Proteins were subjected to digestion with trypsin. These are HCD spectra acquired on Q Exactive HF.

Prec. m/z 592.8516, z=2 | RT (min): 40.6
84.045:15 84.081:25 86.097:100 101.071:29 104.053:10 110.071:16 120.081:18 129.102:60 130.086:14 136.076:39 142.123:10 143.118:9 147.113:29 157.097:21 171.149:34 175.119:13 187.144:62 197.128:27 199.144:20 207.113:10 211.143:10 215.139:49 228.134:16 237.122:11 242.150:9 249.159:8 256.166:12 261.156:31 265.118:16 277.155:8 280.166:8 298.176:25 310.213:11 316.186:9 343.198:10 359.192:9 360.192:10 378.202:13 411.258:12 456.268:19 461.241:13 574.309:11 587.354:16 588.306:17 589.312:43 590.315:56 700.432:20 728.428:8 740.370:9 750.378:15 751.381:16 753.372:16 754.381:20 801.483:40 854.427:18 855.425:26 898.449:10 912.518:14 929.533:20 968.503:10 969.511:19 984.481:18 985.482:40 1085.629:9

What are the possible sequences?
VGVQTINLVNK (confidence 99%)

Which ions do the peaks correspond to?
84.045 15 imm. Q-NH3
84.081 25 imm. K-NH3
86.097 100 imm. L/I
101.071 29 imm. Q
104.053 10 unassigned
110.071 16 unassigned
120.081 18 unassigned
129.102 60 a2
130.086 14 y1-NH3
136.076 39 unassigned
142.123 10 unassigned
143.118 9 unassigned
147.113 29 y1
157.097 21 b2
171.149 34 unassigned
175.119 13 unassigned
187.144 62 unassigned
197.128 27 unassigned
199.144 20 unassigned
207.113 10 unassigned
211.143 10 unassigned
215.139 49 unassigned
228.134 16 unassigned
237.122 11 unassigned
242.150 9 unassigned
249.159 8 unassigned
256.166 12 b3
261.156 31 y2
265.118 16 unassigned
277.155 8 unassigned
280.166 8 unassigned
298.176 25 unassigned
310.213 11 unassigned
316.186 9 unassigned
343.198 10 y3-NH3
359.192 9 unassigned
360.192 10 unassigned
378.202 13 unassigned
411.258 12 unassigned
456.268 19 y8-H2O(2+)
461.241 13 unassigned
574.309 11 unassigned
587.354 16 y5
588.306 17 unassigned
589.312 43 unassigned
590.315 56 unassigned
700.432 20 y6
728.428 8 unassigned
740.370 9 unassigned
750.378 15 unassigned
751.381 16 unassigned
753.372 16 unassigned
754.381 20 unassigned
801.483 40 y7
854.427 18 unassigned
855.425 26 unassigned
898.449 10 unassigned
912.518 14 y8-NH3
929.533 20 y8
968.503 10 unassigned
969.511 19 unassigned
984.481 18 unassigned
985.482 40 unassigned
1085.629 9 y10

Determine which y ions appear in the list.
y1, y2, y5, y6, y7, y8 and y10.

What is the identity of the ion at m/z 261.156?
The ion observed at m/z 261.156 is y2. It represents the last 2 residues (NK), charge 1+.